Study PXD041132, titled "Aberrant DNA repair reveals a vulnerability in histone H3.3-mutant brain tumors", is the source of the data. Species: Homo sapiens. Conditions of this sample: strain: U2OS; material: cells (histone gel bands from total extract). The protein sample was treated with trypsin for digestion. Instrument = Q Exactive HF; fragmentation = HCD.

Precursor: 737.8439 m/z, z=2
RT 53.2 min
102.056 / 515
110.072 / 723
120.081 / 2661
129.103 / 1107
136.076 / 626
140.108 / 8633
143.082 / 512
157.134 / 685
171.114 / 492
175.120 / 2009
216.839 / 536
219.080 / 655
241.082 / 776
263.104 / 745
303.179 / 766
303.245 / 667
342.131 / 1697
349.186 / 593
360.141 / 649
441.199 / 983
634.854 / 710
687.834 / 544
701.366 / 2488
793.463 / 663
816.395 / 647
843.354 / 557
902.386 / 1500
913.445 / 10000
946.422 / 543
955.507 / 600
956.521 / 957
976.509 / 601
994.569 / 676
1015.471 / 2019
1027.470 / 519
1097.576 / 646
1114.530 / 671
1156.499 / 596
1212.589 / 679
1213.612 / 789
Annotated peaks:
y1	175.120
y5	701.366
y6	816.395
y7	913.445
y8	1097.576
y9	1212.589
b2	263.104
F immonium	120.081
Y immonium	136.076
Leading candidate: FDDK[Propionyl]PDYSYLR (very likely)
Mods: propionylation on K4
Molecular formula: C68H95N15O22
Monoisotopic mass: 1473.6776 Da
Precursor error: -3.0 ppm
Intensity explained: 39%
Stretches of unproven order: F1-D2, Y7-L10